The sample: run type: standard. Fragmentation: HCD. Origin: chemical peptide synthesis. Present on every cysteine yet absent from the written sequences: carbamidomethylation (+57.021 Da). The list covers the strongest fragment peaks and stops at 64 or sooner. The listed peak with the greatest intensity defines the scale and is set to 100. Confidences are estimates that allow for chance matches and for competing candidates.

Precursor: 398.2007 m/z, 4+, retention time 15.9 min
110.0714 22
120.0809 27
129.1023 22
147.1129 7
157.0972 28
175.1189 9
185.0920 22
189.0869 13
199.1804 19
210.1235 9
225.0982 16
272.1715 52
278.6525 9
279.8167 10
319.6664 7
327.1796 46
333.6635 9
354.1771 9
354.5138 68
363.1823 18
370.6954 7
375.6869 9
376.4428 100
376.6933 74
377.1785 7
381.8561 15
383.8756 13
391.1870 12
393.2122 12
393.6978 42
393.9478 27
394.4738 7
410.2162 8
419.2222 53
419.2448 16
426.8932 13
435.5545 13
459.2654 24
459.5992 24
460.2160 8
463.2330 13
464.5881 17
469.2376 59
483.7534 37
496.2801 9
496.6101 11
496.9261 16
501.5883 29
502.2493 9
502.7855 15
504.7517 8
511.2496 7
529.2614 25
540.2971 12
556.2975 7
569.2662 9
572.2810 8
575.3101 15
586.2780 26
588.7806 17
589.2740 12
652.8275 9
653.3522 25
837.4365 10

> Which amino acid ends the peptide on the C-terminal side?
Residue: arginine (R).

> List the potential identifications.
SPTKDSHPSPHFPR, firm

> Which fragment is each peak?
imm. H (110.0714) | imm. F (120.0809) | a2 (157.0972) | y1 (175.1189) | b2 (185.0920) | y3^2 (210.1235) | internal SH (225.0982) | y2 (272.1715) | y4^2 (278.6525) | y7^3 (279.8167) | y5^2 (327.1796) | y9^3 (354.5138) | y6^2 (370.6954) | y13^4 (376.4428) | y13^4+i (376.6933) | b7^2 (377.1785) | b11^3 (391.1870) | precursor-18^4 (393.6978) | precursor-17^4 (393.9478) | y7-18^2 (410.2162) | y7^2 (419.2222) | y11^3 (435.5545) | b9-18^2 (460.2160) | y12^3 (469.2376) | y13^3 (501.5883) | b5-18 (511.2496) | b5 (529.2614) | y4 (556.2975) | b11^2 (586.2780) | y10^2 (588.7806) | y11^2 (652.8275) | y5 (653.3522) | y7 (837.4365)